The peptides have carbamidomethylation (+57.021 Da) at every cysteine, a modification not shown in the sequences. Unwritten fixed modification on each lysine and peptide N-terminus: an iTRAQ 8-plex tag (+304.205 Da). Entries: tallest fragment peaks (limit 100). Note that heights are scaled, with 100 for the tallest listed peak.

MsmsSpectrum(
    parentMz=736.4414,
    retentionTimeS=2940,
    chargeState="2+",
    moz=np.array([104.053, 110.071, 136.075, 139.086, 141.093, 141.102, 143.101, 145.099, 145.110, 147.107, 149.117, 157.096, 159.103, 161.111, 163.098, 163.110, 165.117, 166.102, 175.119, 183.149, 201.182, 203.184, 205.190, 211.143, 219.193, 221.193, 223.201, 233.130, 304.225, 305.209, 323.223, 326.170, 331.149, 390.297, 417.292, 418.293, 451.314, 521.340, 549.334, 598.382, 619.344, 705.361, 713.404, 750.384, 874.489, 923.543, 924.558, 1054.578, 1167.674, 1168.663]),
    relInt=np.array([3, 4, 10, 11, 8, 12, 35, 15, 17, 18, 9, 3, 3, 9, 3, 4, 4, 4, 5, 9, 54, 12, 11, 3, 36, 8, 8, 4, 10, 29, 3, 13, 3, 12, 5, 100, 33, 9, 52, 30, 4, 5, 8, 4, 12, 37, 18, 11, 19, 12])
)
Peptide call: LMPLDFK
Est. probability: 90%
Modified residues: only the fixed ones; Mass error: -3.2 ppm; Intensity explained: 48%; Bond coverage: 5 of 6; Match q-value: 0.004; Protein's organism: Ctenopharyngodon idella; Observed mass: 1470.868 Da; Stretches of unproven order: P3-L4
Annotated peaks: imm M = 104.053, internal PL-CO = 183.149, internal PL = 211.143, cleaved tag = 305.209, internal PLD = 326.170, a1 = 390.297, b1 = 418.293, y1 = 451.314, a2 = 521.340, b2 = 549.334, y2 = 598.382, y3 = 713.404, b5 = 874.489, y5 = 923.543, y6 = 1054.578

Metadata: The digesting enzyme was trypsin. The instrument used was Q Exactive.